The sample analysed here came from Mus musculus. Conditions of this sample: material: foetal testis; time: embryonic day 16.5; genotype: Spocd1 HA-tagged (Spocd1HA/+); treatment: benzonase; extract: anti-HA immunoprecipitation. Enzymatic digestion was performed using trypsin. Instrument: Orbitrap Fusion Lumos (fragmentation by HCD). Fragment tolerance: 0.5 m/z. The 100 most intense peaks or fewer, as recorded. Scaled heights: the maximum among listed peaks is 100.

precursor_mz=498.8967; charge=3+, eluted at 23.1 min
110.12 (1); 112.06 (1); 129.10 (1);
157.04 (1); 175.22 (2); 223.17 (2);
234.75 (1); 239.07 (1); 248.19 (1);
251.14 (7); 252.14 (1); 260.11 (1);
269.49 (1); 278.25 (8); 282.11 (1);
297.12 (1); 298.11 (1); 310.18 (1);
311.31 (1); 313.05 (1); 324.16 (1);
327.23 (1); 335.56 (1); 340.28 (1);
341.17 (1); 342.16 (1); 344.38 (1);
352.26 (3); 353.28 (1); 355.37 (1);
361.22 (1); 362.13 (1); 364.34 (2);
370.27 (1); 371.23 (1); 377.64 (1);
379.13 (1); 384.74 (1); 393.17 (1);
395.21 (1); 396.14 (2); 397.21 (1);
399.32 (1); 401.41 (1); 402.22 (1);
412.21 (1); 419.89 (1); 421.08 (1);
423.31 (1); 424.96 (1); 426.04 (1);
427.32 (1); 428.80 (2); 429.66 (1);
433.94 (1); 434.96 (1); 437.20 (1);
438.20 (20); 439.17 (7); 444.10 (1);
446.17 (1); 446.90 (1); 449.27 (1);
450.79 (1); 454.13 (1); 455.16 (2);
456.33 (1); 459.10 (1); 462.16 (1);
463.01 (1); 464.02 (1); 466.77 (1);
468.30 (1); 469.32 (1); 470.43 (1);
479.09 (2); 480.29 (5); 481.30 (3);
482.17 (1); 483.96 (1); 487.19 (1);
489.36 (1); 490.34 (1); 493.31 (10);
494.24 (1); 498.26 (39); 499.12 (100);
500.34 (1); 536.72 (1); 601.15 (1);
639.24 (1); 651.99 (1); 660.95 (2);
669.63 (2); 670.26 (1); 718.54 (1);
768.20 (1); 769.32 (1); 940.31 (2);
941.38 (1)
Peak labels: 175.22 [y1 +R] | 468.30 [y3 +HR] | 278.25 [y4++ +S] | 364.34 [y6++ +GD] | 428.80 [y7++ +E] | 669.63 [y11++] | 423.31 [b3 +RHE] | 639.24 [b5 +SE] | 940.31 [b8 +EGD] | 352.26 [y9-H2O+++] | 110.12 [imm H] | 941.38 [b8 iso1]
Suggested sequence: RHESEEGDSHRR 99%
Matched intensity: 9%
Bond coverage: 7 of 11
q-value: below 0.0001
Species: Mus musculus
Observed mass: 1493.668 Da